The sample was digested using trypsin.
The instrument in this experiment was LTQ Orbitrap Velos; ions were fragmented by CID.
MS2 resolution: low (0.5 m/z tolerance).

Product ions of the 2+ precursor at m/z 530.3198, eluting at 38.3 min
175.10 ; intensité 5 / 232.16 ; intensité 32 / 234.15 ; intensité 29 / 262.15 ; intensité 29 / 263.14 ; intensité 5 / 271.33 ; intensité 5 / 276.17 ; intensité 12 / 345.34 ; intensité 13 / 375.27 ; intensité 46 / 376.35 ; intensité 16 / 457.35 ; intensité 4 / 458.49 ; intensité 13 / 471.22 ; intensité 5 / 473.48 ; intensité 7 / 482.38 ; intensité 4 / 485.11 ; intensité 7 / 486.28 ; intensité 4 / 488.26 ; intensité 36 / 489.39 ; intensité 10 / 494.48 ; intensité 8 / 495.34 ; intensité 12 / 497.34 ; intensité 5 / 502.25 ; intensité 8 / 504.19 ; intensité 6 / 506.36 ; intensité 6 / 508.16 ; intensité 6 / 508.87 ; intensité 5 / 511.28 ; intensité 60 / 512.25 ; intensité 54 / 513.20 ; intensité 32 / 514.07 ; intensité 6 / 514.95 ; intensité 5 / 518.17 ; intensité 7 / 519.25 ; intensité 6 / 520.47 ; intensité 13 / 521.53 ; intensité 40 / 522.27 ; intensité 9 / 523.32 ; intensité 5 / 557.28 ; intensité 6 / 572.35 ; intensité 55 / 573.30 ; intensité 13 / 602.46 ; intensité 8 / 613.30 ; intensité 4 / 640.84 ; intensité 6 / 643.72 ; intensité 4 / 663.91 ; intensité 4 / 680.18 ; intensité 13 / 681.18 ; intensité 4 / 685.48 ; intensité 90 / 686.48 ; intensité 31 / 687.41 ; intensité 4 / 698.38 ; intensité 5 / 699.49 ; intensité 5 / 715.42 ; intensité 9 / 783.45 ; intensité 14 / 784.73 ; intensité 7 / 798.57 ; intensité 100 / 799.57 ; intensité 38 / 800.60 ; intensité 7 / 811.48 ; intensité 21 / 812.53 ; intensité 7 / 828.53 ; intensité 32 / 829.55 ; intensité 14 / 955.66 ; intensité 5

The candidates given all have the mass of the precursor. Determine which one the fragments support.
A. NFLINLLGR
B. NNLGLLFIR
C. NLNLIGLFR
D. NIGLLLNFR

A, peptide NFLINLLGR. Matches among the b and y ions: 14 for A, 3 for B, 2 for C and 3 for D.

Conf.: confident
Peak labels:
175.10 y1
232.16 y2
234.15 a2
262.15 b2
345.34 y3
375.27 b3
376.35 b3 M+1
458.49 y4
471.22 b4-NH3
473.48 y8++
488.26 b4
489.39 b4 M+1
521.53 parent-H2O++
572.35 y5
573.30 y5 M+1
602.46 b5
685.48 y6
686.48 y6 M+1
698.38 b6-NH3
715.42 b6
798.57 y7
799.57 y7 M+1
811.48 b7-NH3
812.53 b7-NH3 M+1
828.53 b7
829.55 b7 M+1